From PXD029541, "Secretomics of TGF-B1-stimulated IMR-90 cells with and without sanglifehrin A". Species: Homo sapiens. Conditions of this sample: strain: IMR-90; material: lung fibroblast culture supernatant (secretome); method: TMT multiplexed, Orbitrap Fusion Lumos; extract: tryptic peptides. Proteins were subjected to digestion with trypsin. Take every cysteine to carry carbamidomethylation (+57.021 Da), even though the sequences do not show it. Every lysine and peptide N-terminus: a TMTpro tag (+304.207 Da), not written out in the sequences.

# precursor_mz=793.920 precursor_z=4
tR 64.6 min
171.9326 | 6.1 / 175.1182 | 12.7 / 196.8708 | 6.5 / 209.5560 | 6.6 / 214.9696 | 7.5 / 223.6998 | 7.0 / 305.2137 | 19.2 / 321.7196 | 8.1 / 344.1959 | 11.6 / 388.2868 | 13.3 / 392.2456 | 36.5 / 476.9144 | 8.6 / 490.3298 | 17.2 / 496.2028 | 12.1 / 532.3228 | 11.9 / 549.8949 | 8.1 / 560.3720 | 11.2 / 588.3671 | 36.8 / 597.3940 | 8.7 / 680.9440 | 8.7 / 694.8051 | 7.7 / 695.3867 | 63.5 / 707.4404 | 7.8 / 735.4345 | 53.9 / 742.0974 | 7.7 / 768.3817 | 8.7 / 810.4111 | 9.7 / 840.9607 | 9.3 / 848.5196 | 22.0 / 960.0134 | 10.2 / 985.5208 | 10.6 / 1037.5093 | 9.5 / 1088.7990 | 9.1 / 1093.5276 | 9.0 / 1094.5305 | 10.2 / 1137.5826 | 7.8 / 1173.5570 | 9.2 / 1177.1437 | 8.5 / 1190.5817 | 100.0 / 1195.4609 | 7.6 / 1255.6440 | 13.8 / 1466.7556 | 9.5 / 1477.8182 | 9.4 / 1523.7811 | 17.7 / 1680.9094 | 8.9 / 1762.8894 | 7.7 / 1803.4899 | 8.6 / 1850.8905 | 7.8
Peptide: SPVFLYEDHTGKPGPEDYPLFR
Certainty: almost certain
Runners-up: n/a
Theoretical neutral mass: 3171.6526 Da; Cleavages seen: 11 of 21; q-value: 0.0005; Organism: Homo sapiens; Observed mass: 3171.651 Da; Residues whose order the peaks leave open: P2-V3, Y6-D8, H9-K12, G14-E16, P19-F21
Explained peaks:
m/z 175.1182: y1
m/z 532.3228: y4
m/z 695.3867: y5
m/z 810.4111: y6
m/z 1093.5276: y9
m/z 1190.5817: y10
m/z 392.2456: b1
m/z 588.3671: b3
m/z 735.4345: b4
m/z 848.5196: b5
m/z 1255.6440: b8
m/z 1173.5570: y10-NH3
m/z 560.3720: a3
m/z 707.4404: a4
m/z 344.1959: internal PVF
m/z 490.3298: internal GK
m/z 496.2028: internal PGPED
m/z 305.2137: tag ion
m/z 1094.5305: y9+i